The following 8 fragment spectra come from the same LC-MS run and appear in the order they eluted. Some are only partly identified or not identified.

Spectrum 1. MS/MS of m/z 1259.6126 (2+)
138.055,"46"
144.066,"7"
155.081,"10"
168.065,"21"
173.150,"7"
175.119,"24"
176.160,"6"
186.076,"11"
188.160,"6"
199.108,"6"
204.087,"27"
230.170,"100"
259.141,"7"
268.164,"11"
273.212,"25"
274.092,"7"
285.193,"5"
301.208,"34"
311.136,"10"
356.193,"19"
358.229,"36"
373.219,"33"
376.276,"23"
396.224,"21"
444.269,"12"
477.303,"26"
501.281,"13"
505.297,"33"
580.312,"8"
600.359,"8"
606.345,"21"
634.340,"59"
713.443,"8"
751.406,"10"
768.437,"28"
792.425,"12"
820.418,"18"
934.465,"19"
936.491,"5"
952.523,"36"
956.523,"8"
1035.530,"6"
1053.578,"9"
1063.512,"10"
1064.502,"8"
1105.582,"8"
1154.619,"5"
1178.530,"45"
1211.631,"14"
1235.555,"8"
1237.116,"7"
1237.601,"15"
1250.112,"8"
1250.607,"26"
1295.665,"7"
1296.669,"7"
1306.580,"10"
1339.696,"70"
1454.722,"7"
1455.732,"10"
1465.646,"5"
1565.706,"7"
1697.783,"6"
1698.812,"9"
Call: (+229.16)-AGFEWNEDGAGTTPSPGLQPTR at M+1
Conf.: 99%
Share of listed intensity explained: 74%
Assignments:
138.055,"46" = unassigned
144.066,"7" = unassigned
155.081,"10" = PG internal
168.065,"21" = unassigned
173.150,"7" = unassigned
175.119,"24" = y1
176.160,"6" = unassigned
186.076,"11" = unassigned
188.160,"6" = unassigned
199.108,"6" = TP internal
204.087,"27" = unassigned
230.170,"100" = cleaved tag
259.141,"7" = y2-NH3
268.164,"11" = PGL internal
273.212,"25" = a1
274.092,"7" = unassigned
285.193,"5" = unassigned
301.208,"34" = b1
311.136,"10" = unassigned
356.193,"19" = y3-NH3
358.229,"36" = b2
373.219,"33" = y3
376.276,"23" = unassigned
396.224,"21" = PGLQ internal
444.269,"12" = unassigned
477.303,"26" = a3
501.281,"13" = y4
505.297,"33" = b3
580.312,"8" = PSPGLQ internal
600.359,"8" = unassigned
606.345,"21" = a4
634.340,"59" = b4
713.443,"8" = unassigned
751.406,"10" = y7-NH3
768.437,"28" = y7
792.425,"12" = a5
820.418,"18" = b5
934.465,"19" = b6
936.491,"5" = unassigned
952.523,"36" = y9
956.523,"8" = unassigned
1035.530,"6" = unassigned
1053.578,"9" = y10
1063.512,"10" = b7
1064.502,"8" = unassigned
1105.582,"8" = unassigned
1154.619,"5" = y11
1178.530,"45" = b8
1211.631,"14" = y12
1235.555,"8" = b9
1237.116,"7" = unassigned
1237.601,"15" = unassigned
1250.112,"8" = precursor-H2O^2+
1250.607,"26" = precursor-NH3^2+
1295.665,"7" = unassigned
1296.669,"7" = unassigned
1306.580,"10" = b10
1339.696,"70" = y14
1454.722,"7" = y15
1455.732,"10" = y15 M+1
1465.646,"5" = unassigned
1565.706,"7" = b13
1697.783,"6" = unassigned
1698.812,"9" = unassigned

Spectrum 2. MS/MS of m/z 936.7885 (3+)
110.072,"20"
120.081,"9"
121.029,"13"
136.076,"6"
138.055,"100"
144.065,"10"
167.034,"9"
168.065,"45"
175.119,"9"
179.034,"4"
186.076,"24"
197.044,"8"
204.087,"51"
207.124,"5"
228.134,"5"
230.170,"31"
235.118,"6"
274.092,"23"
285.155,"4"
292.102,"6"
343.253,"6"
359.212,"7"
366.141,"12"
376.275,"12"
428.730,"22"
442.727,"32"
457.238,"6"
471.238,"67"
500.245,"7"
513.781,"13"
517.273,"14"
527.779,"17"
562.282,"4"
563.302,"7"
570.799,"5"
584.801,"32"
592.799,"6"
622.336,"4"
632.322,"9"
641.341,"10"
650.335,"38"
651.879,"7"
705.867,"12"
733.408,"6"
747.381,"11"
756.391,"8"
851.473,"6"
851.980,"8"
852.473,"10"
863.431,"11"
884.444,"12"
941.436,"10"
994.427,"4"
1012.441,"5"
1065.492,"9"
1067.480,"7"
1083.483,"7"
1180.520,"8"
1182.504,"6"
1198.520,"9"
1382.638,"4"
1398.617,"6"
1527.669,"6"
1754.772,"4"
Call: no reliable match

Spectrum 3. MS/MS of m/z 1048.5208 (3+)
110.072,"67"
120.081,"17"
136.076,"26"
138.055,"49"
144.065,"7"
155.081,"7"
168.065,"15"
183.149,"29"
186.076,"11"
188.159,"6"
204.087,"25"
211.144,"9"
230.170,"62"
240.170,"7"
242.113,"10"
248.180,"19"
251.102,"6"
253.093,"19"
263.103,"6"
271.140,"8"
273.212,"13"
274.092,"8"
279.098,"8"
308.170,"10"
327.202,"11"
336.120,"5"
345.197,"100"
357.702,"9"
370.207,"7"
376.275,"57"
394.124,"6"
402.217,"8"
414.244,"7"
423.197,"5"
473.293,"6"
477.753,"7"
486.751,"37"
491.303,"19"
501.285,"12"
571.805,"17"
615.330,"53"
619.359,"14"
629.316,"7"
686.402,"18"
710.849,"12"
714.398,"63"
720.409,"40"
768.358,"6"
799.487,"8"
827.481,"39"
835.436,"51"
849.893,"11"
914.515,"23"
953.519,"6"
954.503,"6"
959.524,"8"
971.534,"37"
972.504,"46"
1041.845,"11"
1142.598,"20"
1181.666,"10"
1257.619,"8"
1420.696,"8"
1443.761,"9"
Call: (+229.16)-N(+0.98)GVNVISGPIFDYDYDGLHDTQDK(+229.16) at M+2
Conf.: 90%
Share of listed intensity explained: 81%
Assignments:
110.072,"67" = imm(H)
120.081,"17" = imm(F)
136.076,"26" = imm(Y)
138.055,"49" = unassigned
144.065,"7" = unassigned
155.081,"7" = GP internal
168.065,"15" = unassigned
183.149,"29" = PI-CO internal
186.076,"11" = unassigned
188.159,"6" = unassigned
204.087,"25" = unassigned
211.144,"9" = PI internal
230.170,"62" = cleaved tag
240.170,"7" = unassigned
242.113,"10" = SGP internal
248.180,"19" = unassigned
251.102,"6" = DY-CO internal
253.093,"19" = HD internal
263.103,"6" = FD internal
271.140,"8" = GVN internal
273.212,"13" = unassigned
274.092,"8" = unassigned
279.098,"8" = DY internal
308.170,"10" = GLH internal
327.202,"11" = NVI internal
336.120,"5" = YDG internal
345.197,"100" = b1
357.702,"9" = unassigned
370.207,"7" = GVNV internal
376.275,"57" = y1
394.124,"6" = DYD internal
402.217,"8" = b2
414.244,"7" = unassigned
423.197,"5" = DGLH internal
473.293,"6" = a3
477.753,"7" = unassigned
486.751,"37" = y6^2+
491.303,"19" = y2
501.285,"12" = b3
571.805,"17" = y8^2+
615.330,"53" = b4
619.359,"14" = y3
629.316,"7" = y9^2+
686.402,"18" = a5
710.849,"12" = y10^2+
714.398,"63" = b5
720.409,"40" = y4
768.358,"6" = y11^2+
799.487,"8" = a6
827.481,"39" = b6
835.436,"51" = y5
849.893,"11" = y12^2+
914.515,"23" = b7
953.519,"6" = b8-H2O
954.503,"6" = b8-NH3
959.524,"8" = unassigned
971.534,"37" = b8
972.504,"46" = unassigned
1041.845,"11" = precursor-H2O^3+
1142.598,"20" = y8
1181.666,"10" = b10
1257.619,"8" = y9
1420.696,"8" = y10
1443.761,"9" = b12

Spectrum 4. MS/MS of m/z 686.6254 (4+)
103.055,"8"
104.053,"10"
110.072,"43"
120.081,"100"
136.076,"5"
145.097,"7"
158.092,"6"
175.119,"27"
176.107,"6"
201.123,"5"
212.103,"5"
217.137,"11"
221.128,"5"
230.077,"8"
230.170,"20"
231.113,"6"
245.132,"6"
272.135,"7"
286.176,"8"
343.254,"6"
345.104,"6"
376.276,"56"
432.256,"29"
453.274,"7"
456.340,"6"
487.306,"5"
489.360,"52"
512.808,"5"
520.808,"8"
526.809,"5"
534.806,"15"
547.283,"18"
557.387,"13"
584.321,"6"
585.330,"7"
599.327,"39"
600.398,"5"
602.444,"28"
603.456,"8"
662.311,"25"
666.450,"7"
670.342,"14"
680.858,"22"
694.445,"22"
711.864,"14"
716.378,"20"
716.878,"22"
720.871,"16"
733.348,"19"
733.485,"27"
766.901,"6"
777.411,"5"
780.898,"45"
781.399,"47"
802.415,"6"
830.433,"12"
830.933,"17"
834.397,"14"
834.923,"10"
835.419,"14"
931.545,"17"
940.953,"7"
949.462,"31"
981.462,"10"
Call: (+229.16)-IITHPNFN(+0.98)GN(+0.98)TLDNDIMLIK(+229.16)
Conf.: 98%
Share of listed intensity explained: 52%
Assignments:
103.055,"8" = unassigned
104.053,"10" = imm(M)
110.072,"43" = imm(H)
120.081,"100" = imm(F)
136.076,"5" = unassigned
145.097,"7" = unassigned
158.092,"6" = unassigned
175.119,"27" = unassigned
176.107,"6" = unassigned
201.123,"5" = unassigned
212.103,"5" = PN internal
217.137,"11" = IM-CO internal
221.128,"5" = unassigned
230.077,"8" = DN internal
230.170,"20" = cleaved tag
231.113,"6" = unassigned
245.132,"6" = IM internal
272.135,"7" = unassigned
286.176,"8" = unassigned
343.254,"6" = b1
345.104,"6" = DND internal
376.276,"56" = y1
432.256,"29" = unassigned
453.274,"7" = b6^2+
456.340,"6" = b2
487.306,"5" = unassigned
489.360,"52" = y2
512.808,"5" = unassigned
520.808,"8" = unassigned
526.809,"5" = b7^2+
534.806,"15" = unassigned
547.283,"18" = unassigned
557.387,"13" = b3
584.321,"6" = b8^2+
585.330,"7" = unassigned
599.327,"39" = unassigned
600.398,"5" = unassigned
602.444,"28" = y3
603.456,"8" = unassigned
662.311,"25" = unassigned
666.450,"7" = a4
670.342,"14" = b10^2+
680.858,"22" = unassigned
694.445,"22" = b4
711.864,"14" = b11-H2O^2+
716.378,"20" = unassigned
716.878,"22" = unassigned
720.871,"16" = b11^2+
733.348,"19" = unassigned
733.485,"27" = y4
766.901,"6" = unassigned
777.411,"5" = b12^2+
780.898,"45" = unassigned
781.399,"47" = unassigned
802.415,"6" = unassigned
830.433,"12" = unassigned
830.933,"17" = unassigned
834.397,"14" = unassigned
834.923,"10" = b13^2+
835.419,"14" = b13^2+ M+1
931.545,"17" = unassigned
940.953,"7" = b15-NH3^2+
949.462,"31" = b15^2+
981.462,"10" = unassigned

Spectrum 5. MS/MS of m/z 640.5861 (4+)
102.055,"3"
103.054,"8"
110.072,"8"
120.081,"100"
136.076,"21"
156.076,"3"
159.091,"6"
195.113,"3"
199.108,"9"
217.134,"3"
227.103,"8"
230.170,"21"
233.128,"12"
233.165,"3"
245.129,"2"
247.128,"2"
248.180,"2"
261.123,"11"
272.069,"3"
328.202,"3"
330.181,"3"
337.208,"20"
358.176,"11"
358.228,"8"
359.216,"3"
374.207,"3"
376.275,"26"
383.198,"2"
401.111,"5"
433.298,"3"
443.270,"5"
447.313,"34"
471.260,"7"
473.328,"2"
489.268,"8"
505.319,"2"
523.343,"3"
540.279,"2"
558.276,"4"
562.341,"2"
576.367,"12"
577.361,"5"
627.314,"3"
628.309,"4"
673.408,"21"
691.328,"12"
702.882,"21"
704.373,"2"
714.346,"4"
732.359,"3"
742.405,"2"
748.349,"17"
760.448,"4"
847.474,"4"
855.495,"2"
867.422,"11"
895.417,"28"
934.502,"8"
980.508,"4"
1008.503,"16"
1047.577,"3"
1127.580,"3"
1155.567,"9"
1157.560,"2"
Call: (+229.16)-QMSN(+0.98)GFLFPPYLSSSPEAK(+229.16)
Conf.: 98%
Share of listed intensity explained: 80%
Assignments:
102.055,"3" = imm(E)
103.054,"8" = unassigned
110.072,"8" = unassigned
120.081,"100" = imm(F)
136.076,"21" = imm(Y)
156.076,"3" = unassigned
159.091,"6" = unassigned
195.113,"3" = PP internal
199.108,"9" = PE-CO internal
217.134,"3" = FP-CO internal
227.103,"8" = PE internal
230.170,"21" = cleaved tag
233.128,"12" = PY-CO internal
233.165,"3" = unassigned
245.129,"2" = FP internal
247.128,"2" = unassigned
248.180,"2" = unassigned
261.123,"11" = PY internal
272.069,"3" = unassigned
328.202,"3" = y4-H2O^2+
330.181,"3" = unassigned
337.208,"20" = y4^2+
358.176,"11" = PPY internal
358.228,"8" = b1
359.216,"3" = unassigned
374.207,"3" = PYL internal
376.275,"26" = y1
383.198,"2" = unassigned
401.111,"5" = unassigned
433.298,"3" = unassigned
443.270,"5" = unassigned
447.313,"34" = y2
471.260,"7" = b2-H2O
473.328,"2" = unassigned
489.268,"8" = b2
505.319,"2" = unassigned
523.343,"3" = unassigned
540.279,"2" = unassigned
558.276,"4" = unassigned
562.341,"2" = unassigned
576.367,"12" = unassigned
577.361,"5" = unassigned
627.314,"3" = unassigned
628.309,"4" = unassigned
673.408,"21" = y4
691.328,"12" = b4
702.882,"21" = y11^2+
704.373,"2" = unassigned
714.346,"4" = unassigned
732.359,"3" = unassigned
742.405,"2" = unassigned
748.349,"17" = b5
760.448,"4" = unassigned
847.474,"4" = y6
855.495,"2" = unassigned
867.422,"11" = a6
895.417,"28" = b6
934.502,"8" = y7
980.508,"4" = a7
1008.503,"16" = b7
1047.577,"3" = unassigned
1127.580,"3" = a8
1155.567,"9" = b8
1157.560,"2" = unassigned

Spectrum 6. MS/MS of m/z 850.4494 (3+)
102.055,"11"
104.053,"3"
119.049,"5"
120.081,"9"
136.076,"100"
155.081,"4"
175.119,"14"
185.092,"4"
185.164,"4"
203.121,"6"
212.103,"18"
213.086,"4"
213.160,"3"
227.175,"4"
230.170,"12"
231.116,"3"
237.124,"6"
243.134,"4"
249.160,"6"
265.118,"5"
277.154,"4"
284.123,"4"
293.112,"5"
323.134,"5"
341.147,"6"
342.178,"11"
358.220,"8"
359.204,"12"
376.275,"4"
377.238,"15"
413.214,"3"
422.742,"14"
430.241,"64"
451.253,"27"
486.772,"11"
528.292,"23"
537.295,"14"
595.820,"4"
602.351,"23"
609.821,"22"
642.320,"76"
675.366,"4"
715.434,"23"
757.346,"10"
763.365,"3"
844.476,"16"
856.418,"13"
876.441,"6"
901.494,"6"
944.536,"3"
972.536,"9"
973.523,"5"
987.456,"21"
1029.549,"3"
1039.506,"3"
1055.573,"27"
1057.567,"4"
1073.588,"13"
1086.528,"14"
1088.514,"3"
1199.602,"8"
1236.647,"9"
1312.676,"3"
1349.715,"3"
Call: (+229.16)-FPGALEGATYILVMVDPDAPSR at M+1
Conf.: 99%
Share of listed intensity explained: 74%
Assignments:
102.055,"11" = imm(E)
104.053,"3" = imm(M)
119.049,"5" = unassigned
120.081,"9" = imm(F)
136.076,"100" = imm(Y)
155.081,"4" = PG internal
175.119,"14" = y1
185.092,"4" = PS internal
185.164,"4" = LV-CO internal
203.121,"6" = VM-CO internal
212.103,"18" = unassigned
213.086,"4" = DP internal
213.160,"3" = LV internal
227.175,"4" = IL internal
230.170,"12" = cleaved tag
231.116,"3" = VM internal
237.124,"6" = TY-CO internal
243.134,"4" = LE internal
249.160,"6" = YI-CO internal
265.118,"5" = TY internal
277.154,"4" = YI internal
284.123,"4" = PDA internal
293.112,"5" = unassigned
323.134,"5" = unassigned
341.147,"6" = unassigned
342.178,"11" = y3-NH3
358.220,"8" = unassigned
359.204,"12" = y3
376.275,"4" = unassigned
377.238,"15" = b1
413.214,"3" = y4-NH3
422.742,"14" = unassigned
430.241,"64" = y4
451.253,"27" = unassigned
486.772,"11" = unassigned
528.292,"23" = unassigned
537.295,"14" = unassigned
595.820,"4" = unassigned
602.351,"23" = b4
609.821,"22" = unassigned
642.320,"76" = y6
675.366,"4" = unassigned
715.434,"23" = b5
757.346,"10" = y7
763.365,"3" = unassigned
844.476,"16" = b6
856.418,"13" = y8
876.441,"6" = unassigned
901.494,"6" = b7
944.536,"3" = a8
972.536,"9" = b8
973.523,"5" = unassigned
987.456,"21" = y9
1029.549,"3" = unassigned
1039.506,"3" = unassigned
1055.573,"27" = b9-H2O
1057.567,"4" = unassigned
1073.588,"13" = b9
1086.528,"14" = y10
1088.514,"3" = unassigned
1199.602,"8" = y11
1236.647,"9" = b10
1312.676,"3" = unassigned
1349.715,"3" = unassigned

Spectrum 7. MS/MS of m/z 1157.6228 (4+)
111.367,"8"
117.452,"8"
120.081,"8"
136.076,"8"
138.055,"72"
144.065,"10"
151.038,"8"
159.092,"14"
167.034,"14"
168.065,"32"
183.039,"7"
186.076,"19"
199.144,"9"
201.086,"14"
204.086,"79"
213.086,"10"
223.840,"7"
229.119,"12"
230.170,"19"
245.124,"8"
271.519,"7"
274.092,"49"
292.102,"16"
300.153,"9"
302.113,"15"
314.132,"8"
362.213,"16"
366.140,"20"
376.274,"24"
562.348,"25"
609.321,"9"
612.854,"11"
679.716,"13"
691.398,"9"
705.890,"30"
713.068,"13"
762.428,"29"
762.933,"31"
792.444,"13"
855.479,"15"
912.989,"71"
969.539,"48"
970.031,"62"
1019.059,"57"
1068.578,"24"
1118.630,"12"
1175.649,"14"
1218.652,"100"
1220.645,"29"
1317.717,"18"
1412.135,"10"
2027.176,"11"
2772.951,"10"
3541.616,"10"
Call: (+229.16)-K(+229.16)YFPETWIWDLVVVDSSGVAEVEVTVPDTITEWK(+229.16) at M+2
Conf.: 90%
Share of listed intensity explained: 52%
Assignments:
111.367,"8" = unassigned
117.452,"8" = unassigned
120.081,"8" = imm(F)
136.076,"8" = imm(Y)
138.055,"72" = unassigned
144.065,"10" = unassigned
151.038,"8" = unassigned
159.092,"14" = imm(W)
167.034,"14" = unassigned
168.065,"32" = unassigned
183.039,"7" = unassigned
186.076,"19" = unassigned
199.144,"9" = VV internal
201.086,"14" = AE internal
204.086,"79" = unassigned
213.086,"10" = PD internal
223.840,"7" = unassigned
229.119,"12" = DL internal
230.170,"19" = cleaved tag
245.124,"8" = unassigned
271.519,"7" = unassigned
274.092,"49" = unassigned
292.102,"16" = unassigned
300.153,"9" = VAE internal
302.113,"15" = WD internal
314.132,"8" = PDT internal
362.213,"16" = unassigned
366.140,"20" = unassigned
376.274,"24" = y1
562.348,"25" = y2
609.321,"9" = unassigned
612.854,"11" = b6^2+
679.716,"13" = unassigned
691.398,"9" = y3
705.890,"30" = b7^2+
713.068,"13" = unassigned
762.428,"29" = b8^2+
762.933,"31" = b8^2+ M+1
792.444,"13" = y4
855.479,"15" = b9^2+
912.989,"71" = b10^2+
969.539,"48" = b11^2+
970.031,"62" = unassigned
1019.059,"57" = b12^2+
1068.578,"24" = unassigned
1118.630,"12" = unassigned
1175.649,"14" = b15^2+
1218.652,"100" = y8
1220.645,"29" = unassigned
1317.717,"18" = y9
1412.135,"10" = unassigned
2027.176,"11" = unassigned
2772.951,"10" = unassigned
3541.616,"10" = unassigned

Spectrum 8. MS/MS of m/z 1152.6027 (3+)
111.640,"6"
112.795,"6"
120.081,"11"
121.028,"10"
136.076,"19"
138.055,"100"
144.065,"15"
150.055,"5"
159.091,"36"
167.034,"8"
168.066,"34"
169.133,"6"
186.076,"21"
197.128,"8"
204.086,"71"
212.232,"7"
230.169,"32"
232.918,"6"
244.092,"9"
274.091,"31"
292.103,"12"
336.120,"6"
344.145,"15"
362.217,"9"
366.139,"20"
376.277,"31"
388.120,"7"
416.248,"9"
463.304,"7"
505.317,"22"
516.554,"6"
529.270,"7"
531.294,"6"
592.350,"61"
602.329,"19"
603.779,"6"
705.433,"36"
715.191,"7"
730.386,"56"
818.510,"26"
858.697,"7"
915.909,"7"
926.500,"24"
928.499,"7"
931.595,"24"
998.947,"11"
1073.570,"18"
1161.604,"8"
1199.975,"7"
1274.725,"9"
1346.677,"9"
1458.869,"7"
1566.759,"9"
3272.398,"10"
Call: (+229.16)-WWQPVFSGEGYDQWALDDIIILSEK(+229.16) at M+2
Conf.: 98%
Share of listed intensity explained: 52%
Assignments:
111.640,"6" = unassigned
112.795,"6" = unassigned
120.081,"11" = imm(F)
121.028,"10" = unassigned
136.076,"19" = imm(Y)
138.055,"100" = unassigned
144.065,"15" = unassigned
150.055,"5" = unassigned
159.091,"36" = imm(W)
167.034,"8" = unassigned
168.066,"34" = unassigned
169.133,"6" = PV-CO internal
186.076,"21" = unassigned
197.128,"8" = PV internal
204.086,"71" = unassigned
212.232,"7" = unassigned
230.169,"32" = cleaved tag
232.918,"6" = unassigned
244.092,"9" = DQ internal
274.091,"31" = unassigned
292.103,"12" = unassigned
336.120,"6" = GYD internal
344.145,"15" = LDD internal
362.217,"9" = unassigned
366.139,"20" = unassigned
376.277,"31" = y1
388.120,"7" = unassigned
416.248,"9" = b1
463.304,"7" = unassigned
505.317,"22" = y2
516.554,"6" = unassigned
529.270,"7" = unassigned
531.294,"6" = unassigned
592.350,"61" = y3
602.329,"19" = b2
603.779,"6" = unassigned
705.433,"36" = y4
715.191,"7" = unassigned
730.386,"56" = b3
818.510,"26" = y5
858.697,"7" = unassigned
915.909,"7" = unassigned
926.500,"24" = b5
928.499,"7" = unassigned
931.595,"24" = y6
998.947,"11" = unassigned
1073.570,"18" = b6
1161.604,"8" = unassigned
1199.975,"7" = unassigned
1274.725,"9" = y9
1346.677,"9" = b9
1458.869,"7" = y11
1566.759,"9" = b11
3272.398,"10" = unassigned

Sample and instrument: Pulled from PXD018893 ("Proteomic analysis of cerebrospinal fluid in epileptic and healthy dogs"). Sample: Canis lupus familiaris. Experimental condition: material: cerebrospinal fluid. The digesting enzyme was trypsin. Acquisition was done on Q Exactive Plus.